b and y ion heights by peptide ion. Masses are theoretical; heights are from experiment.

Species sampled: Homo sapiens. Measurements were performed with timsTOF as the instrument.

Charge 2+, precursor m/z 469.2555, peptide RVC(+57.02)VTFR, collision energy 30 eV
(781.403,0.529) = y6
(763.392,0.413) = b6
(682.334,0.747) = y5
(616.324,0.427) = b5
(522.303,0.442) = y4
(515.276,0.478) = b4
(423.235,0.312) = y3
(416.207,0.507) = b3
(322.187,1.000) = y2

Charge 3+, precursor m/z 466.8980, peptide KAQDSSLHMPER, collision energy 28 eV
(1071.489,0.209) = y9
(998.472,0.125) = b9
(956.462,0.036) = y8
(869.430,0.245) = y7
(867.432,0.301) = b8
(782.398,0.044) = y6
(730.373,0.309) = b7
(669.314,0.583) = y5
(617.289,0.193) = b6
(600.277,0.341) = y10^2+
(548.266,0.209) = b10^2+
(532.255,0.703) = y4
(499.740,0.273) = b9^2+
(478.735,0.241) = y8^2+
(443.225,0.233) = b4
(435.219,0.261) = y7^2+
(434.220,0.349) = b8^2+
(401.214,1.000) = y3
(391.703,0.301) = y6^2+
(335.160,0.377) = y5^2+

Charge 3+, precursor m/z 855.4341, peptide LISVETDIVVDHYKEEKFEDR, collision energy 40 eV
(1594.750,0.349) = y12
(1226.106,0.161) = y20^2+
(1169.563,1.000) = y19^2+
(1126.047,0.516) = y18^2+
(1076.513,0.479) = y17^2+
(1011.992,0.532) = y16^2+
(961.468,0.387) = y15^2+
(952.437,0.118) = y7
(903.955,0.371) = y14^2+
(847.413,0.683) = y13^2+
(823.394,0.199) = y6
(797.878,0.365) = y12^2+
(748.344,0.457) = y11^2+
(694.352,0.124) = y5
(622.301,0.215) = y9^2+
(566.257,0.237) = y4
(542.318,0.290) = b5
(314.207,0.425) = b3
(227.175,0.344) = b2

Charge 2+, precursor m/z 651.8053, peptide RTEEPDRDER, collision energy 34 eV
(1146.502,0.750) = y9
(999.449,0.800) = b8
(884.422,0.725) = b7
(787.369,0.438) = y6
(728.321,1.000) = b6
(575.290,0.462) = y4
(516.241,0.825) = b4
(304.162,0.862) = y2

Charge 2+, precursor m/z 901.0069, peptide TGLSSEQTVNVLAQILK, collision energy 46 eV
(1529.853,0.305) = y14
(1355.789,0.102) = y12
(1226.747,0.373) = y11
(1098.688,0.619) = y10
(997.640,0.568) = y9
(898.572,0.568) = y8
(804.373,0.754) = b8
(784.529,0.347) = y7
(703.326,0.076) = b7
(685.461,0.644) = y6
(575.267,0.864) = b6
(572.377,0.898) = y5
(501.340,0.839) = y4
(446.225,0.551) = b5
(373.281,0.780) = y3
(359.193,0.475) = b4
(272.160,0.280) = b3
(260.197,1.000) = y2

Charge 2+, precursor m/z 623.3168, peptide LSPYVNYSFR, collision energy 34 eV
(1045.510,0.565) = y8
(948.457,0.120) = y7
(785.394,0.739) = y6
(686.326,0.467) = y5
(409.219,0.837) = y3
(298.176,1.000) = b3

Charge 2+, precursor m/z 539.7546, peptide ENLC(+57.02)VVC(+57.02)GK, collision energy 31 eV
(875.375,0.287) = b7
(835.416,0.844) = y7
(722.332,0.188) = y6
(562.302,1.000) = y5
(463.233,0.697) = y4
(364.165,0.541) = y3
(244.093,0.902) = b2

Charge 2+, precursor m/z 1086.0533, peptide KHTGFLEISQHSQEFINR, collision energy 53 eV
(1487.724,0.411) = y12
(1358.681,0.319) = y11
(1141.600,0.362) = b10
(1030.506,0.284) = y8
(926.509,1.000) = b8
(893.448,0.241) = y7
(813.425,0.475) = b7
(684.383,1.000) = b6
(571.299,0.354) = b5

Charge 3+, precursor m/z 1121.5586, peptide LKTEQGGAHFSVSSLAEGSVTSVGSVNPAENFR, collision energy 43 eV
(1315.656,0.372) = b27^2+
(1276.628,0.101) = y12
(1258.635,0.441) = b26^2+
(1209.101,0.282) = b25^2+
(1189.596,0.165) = y11
(1156.575,0.346) = b11
(1137.074,0.372) = b23^2+
(1090.528,0.245) = y10
(1087.540,0.431) = b22^2+
(1069.542,0.526) = b10
(1033.506,0.229) = y9
(993.500,1.000) = b20^2+
(946.474,0.186) = y8
(943.966,0.351) = b19^2+
(922.474,0.165) = b9
(910.942,0.431) = y18^2+
(900.450,0.372) = b18^2+
(871.939,0.399) = b17^2+
(847.406,0.452) = y7
(771.899,0.463) = b15^2+
(738.876,0.213) = y14^2+
(733.363,0.149) = y6
(636.310,0.160) = y5
(565.273,0.441) = y4
(436.230,0.053) = y3

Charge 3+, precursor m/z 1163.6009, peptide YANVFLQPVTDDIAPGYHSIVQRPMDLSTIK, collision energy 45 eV
(1464.721,0.444) = b26^2+
(1447.758,0.411) = y26^2+
(1363.653,1.000) = b12
(1293.161,0.532) = b23^2+
(1178.602,0.403) = y21^2+
(1063.575,0.661) = y19^2+
(836.430,0.557) = b7
(561.361,0.484) = y5
(448.219,0.500) = b4

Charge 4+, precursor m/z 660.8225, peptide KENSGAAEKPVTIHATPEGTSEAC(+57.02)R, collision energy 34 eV
(1178.511,0.270) = y11
(1107.474,0.667) = y10
(1027.502,0.532) = y19^2+
(1006.426,0.640) = y9
(915.453,0.577) = b9
(909.373,0.820) = y8
(866.455,0.225) = b17^2+
(863.415,0.541) = y16^2+
(787.358,0.703) = b8
(780.331,0.622) = y7
(767.405,1.000) = b15^2+
(731.886,0.378) = b14^2+
(723.309,0.324) = y6
(658.315,0.081) = b7
(622.261,0.622) = y5
(587.278,0.450) = b6
(554.240,0.604) = y10^2+
(535.229,0.577) = y4
(503.717,0.567) = y9^2+
(335.150,0.225) = y2

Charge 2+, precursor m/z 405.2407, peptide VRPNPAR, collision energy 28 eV
(710.406,0.173) = y6
(635.362,0.388) = b6
(564.325,0.212) = b5
(554.305,1.000) = y5
(467.272,0.538) = b4
(457.252,0.176) = y4
(343.209,0.169) = y3
(256.177,0.283) = b2